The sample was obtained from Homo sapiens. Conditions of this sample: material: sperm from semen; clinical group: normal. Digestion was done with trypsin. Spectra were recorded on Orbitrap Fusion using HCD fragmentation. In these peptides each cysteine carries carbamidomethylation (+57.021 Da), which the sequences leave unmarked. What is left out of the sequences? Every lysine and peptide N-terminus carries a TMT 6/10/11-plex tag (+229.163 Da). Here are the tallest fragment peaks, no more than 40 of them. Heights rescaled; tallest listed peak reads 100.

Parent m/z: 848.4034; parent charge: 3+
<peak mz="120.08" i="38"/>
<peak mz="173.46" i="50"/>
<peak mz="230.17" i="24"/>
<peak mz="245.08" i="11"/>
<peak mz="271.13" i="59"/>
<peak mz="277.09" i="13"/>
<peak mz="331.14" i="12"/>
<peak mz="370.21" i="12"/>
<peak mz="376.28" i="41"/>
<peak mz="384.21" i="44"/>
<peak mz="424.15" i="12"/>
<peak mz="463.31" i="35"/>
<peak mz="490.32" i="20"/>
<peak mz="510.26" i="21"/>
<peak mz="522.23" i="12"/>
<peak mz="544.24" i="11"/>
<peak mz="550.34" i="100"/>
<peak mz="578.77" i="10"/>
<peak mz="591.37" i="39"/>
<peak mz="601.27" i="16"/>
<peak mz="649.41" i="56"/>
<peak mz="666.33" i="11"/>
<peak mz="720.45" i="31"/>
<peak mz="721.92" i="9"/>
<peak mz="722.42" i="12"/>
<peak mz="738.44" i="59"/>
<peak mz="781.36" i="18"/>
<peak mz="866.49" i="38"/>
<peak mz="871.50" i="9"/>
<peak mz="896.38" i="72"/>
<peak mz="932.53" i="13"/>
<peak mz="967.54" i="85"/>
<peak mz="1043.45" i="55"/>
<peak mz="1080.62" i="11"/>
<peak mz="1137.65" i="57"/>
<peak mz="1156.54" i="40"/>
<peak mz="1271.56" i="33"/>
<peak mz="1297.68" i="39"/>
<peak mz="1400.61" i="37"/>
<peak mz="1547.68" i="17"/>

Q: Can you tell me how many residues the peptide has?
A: Peptide length = 18 residues.

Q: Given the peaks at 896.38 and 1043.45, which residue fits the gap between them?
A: The gap equals 147.07 and corresponds to phenylalanine (F), which has a residue mass of 147.07.

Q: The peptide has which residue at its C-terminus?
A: It is lysine (K).

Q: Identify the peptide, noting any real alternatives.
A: GSEYDDFLDEFM[Oxidation]EAVSSK
Estimated confidence: confident

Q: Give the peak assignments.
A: imm. F (120.08), tag ion (230.17), internal-DE (245.08), internal-M[Oxidation]E (277.09), y1 (376.28), internal-EFM[Oxidation] (424.15), y2 (463.31), y3 (550.34), y4 (649.41), b4 (666.33), y5 (720.45), b5 (781.36), b6 (896.38), y7-CH4SO (932.53), b7 (1043.45), b8 (1156.54), b9 (1271.56), b10 (1400.61), b11 (1547.68)

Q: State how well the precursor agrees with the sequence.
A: +2.2 ppm, based on a calculated m/z of 848.4015.

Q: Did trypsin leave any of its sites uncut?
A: The peptide contains none.